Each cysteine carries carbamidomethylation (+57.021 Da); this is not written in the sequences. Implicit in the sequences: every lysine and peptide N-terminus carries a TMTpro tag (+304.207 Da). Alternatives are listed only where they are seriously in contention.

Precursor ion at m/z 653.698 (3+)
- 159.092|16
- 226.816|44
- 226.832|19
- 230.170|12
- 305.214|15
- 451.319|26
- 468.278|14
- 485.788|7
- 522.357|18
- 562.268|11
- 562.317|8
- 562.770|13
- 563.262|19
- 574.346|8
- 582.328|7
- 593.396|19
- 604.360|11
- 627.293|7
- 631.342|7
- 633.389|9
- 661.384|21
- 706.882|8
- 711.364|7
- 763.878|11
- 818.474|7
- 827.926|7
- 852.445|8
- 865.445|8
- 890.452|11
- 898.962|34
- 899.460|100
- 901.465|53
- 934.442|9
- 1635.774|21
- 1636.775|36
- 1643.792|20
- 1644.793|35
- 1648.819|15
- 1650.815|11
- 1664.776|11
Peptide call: EIGM(ox)TPLALM(ox)DK, probable
PTMs: oxidation on M4 and oxidation on M10; Formula: C73[13C]14H149N15[15N]4O26S2; Calculated monoisotopic mass: 1958.0714 Da; Bonds covered: 4 of 11; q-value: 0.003; Protein: Translation initiation factor IF-2 (infB, Q6MMS6); Residues the ladder does not order: E1-I2, M4-T5, P6-D11
Interpreted peaks:
ion	m/z
tag ion	305.21
y1	451.32
b3	604.36
y10++	706.88
b5	852.45

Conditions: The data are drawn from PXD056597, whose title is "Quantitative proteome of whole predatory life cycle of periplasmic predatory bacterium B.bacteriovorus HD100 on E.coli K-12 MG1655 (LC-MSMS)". The sample originates from Bdellovibrio bacteriovorus HD100. The sample: strain: HD100 and K-12 MG1655; material: cell pellet; genotype: wild type; medium: Ca/HEPES buffer. Digestion of the proteins employed trypsin. The mass spectrometer used for acquisition was Orbitrap Fusion Lumos.